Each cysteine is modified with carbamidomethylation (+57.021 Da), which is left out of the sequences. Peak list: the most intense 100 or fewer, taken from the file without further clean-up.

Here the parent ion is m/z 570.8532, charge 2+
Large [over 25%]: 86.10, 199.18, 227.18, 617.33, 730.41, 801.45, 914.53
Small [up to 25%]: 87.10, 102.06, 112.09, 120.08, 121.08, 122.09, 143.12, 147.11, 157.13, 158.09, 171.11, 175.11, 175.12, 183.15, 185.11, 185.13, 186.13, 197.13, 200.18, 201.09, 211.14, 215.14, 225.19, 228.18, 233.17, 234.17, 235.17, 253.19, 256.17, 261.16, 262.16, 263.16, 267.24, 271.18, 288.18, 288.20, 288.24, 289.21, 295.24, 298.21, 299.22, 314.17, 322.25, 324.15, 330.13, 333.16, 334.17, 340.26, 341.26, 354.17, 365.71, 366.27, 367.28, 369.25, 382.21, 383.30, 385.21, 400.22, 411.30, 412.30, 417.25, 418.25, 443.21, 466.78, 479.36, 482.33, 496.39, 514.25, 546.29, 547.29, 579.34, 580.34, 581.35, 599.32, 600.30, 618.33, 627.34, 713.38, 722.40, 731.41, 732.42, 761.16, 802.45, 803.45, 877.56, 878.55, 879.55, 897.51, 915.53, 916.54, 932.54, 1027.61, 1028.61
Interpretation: LLLALAEELR
Est. probability: 0.99
Precursor mass error: +0.4 ppm | Matched intensity: 92%
Fragment annotation: 86.10 = imm(L/I), 87.10 = imm(L/I) M+1, 102.06 = imm(E), 112.09 = imm(R-NH3), 157.13 = internal-LA-CO, 158.09 = y1-NH3, 175.12 = y1, 185.13 = internal-LA, 186.13 = internal-LA M+1, 199.18 = a2, 200.18 = a2 M+1, 201.09 = internal-AE, 227.18 = b2, 228.18 = b2 M+1, 256.17 = internal-ALA, 271.18 = y2-NH3, 288.20 = y2, 289.21 = y2 M+1, 298.21 = internal-LLA, 299.22 = internal-LLA M+1, 314.17 = internal-LAE, 322.25 = b3-H2O, 330.13 = internal-AEE, 340.26 = b3, 341.26 = b3 M+1, 365.71 = y6++, 369.25 = internal-LALA, 383.30 = a4, 385.21 = internal-ALAE, 400.22 = y3-NH3, 411.30 = b4, 412.30 = b4 M+1, 417.25 = y3, 418.25 = y3 M+1, 443.21 = internal-LAEE, 546.29 = y4, 547.29 = y4 M+1, 600.30 = y5-NH3, 617.33 = y5, 618.33 = y5 M+1, 713.38 = y6-NH3, 730.41 = y6, 731.41 = y6 M+1, 732.42 = y6 M+2, 801.45 = y7, 802.45 = y7 M+1, 803.45 = y7 M+2, 914.53 = y8, 915.53 = y8 M+1, 916.54 = y8 M+2, 1027.61 = y9, 1028.61 = y9 M+1

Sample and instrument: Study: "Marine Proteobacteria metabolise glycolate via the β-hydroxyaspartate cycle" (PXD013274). The origin of the sample is Paracoccus denitrificans PD1222. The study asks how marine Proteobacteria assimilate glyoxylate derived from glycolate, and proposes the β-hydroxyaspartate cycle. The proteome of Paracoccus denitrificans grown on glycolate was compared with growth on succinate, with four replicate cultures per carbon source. Sample conditions: strain: PD1222; material: cells; time: mid-exponential phase; extract: SDS lysate, tryptic peptides (SP3). Enzyme: trypsin. Instrument: Q Exactive.